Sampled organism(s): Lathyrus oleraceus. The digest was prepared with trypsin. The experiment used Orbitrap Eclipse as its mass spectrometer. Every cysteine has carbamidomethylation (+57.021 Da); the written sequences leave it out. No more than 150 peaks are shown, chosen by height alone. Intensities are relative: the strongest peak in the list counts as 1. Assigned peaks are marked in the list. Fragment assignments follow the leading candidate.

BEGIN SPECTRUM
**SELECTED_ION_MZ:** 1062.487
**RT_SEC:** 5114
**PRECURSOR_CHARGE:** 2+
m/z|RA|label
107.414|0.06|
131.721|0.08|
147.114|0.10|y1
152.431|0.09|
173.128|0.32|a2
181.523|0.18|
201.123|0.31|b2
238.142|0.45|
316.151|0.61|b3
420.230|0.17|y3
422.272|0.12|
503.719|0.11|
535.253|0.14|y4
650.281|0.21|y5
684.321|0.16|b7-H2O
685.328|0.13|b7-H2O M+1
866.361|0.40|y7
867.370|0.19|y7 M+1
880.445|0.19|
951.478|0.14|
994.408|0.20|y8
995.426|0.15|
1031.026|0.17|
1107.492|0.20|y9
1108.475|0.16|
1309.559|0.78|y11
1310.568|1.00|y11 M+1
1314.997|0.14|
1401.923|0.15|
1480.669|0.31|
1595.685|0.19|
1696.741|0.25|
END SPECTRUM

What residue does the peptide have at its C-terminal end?
Lysine [K].

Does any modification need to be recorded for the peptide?
Nope.

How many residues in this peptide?
Peptide length = 19 residues.

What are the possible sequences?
{"SIDLTDGISDIQSEDDCLK": "99%"}

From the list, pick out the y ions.
y1, y3, y4, y5, y7, y8, y9 and y11.